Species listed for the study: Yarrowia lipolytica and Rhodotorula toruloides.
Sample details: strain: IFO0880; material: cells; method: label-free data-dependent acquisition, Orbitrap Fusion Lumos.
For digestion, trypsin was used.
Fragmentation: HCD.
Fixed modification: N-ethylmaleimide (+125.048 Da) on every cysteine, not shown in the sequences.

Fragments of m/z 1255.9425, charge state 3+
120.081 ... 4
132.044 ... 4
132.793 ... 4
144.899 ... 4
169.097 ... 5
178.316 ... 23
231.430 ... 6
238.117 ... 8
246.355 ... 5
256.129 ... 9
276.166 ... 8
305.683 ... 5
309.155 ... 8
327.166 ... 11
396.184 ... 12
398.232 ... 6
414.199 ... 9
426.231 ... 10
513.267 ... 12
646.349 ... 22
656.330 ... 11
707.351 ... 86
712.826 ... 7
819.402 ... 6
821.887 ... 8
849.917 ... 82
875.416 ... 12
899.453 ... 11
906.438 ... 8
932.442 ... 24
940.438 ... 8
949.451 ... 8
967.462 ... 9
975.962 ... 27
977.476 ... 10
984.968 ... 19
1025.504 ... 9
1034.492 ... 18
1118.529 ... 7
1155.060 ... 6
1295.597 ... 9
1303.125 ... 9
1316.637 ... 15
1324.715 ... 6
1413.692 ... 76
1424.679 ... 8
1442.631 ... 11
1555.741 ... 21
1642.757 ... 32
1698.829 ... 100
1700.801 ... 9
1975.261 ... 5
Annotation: 276.17 y2, 646.35 y6, 875.42 y9, 932.44 y10, 1118.53 y12, 1316.64 y14, 1413.69 y15, 707.35 y15 2+, 1698.83 y18, 849.92 y18 2+, 899.45 y19 2+, 656.33 b6, 819.40 b7, 906.44 b8, 977.48 b9, 1295.60 b13, 1442.63 b14, 1555.74 b15, 1642.76 b16, 821.89 b16 2+, 949.45 b19 2+, 984.97 b20 2+, 1034.49 b21 2+, 712.83 b14-H2O 2+, 940.44 b19-H2O 2+, 975.96 b20-H2O 2+, 1025.50 b21-H2O 2+, 169.10 internal-PA, 238.12 internal-SPA-H2O, 256.13 internal-SPA, 327.17 internal-PASA, 426.23 internal-PASAV, 120.08 immonium F
Sequence: SRPESVYSASGSSFISPASAVPSTPPTSVGGGDGLAETR - 90%
Modifications: none
Molecular formula: C160H253N45O60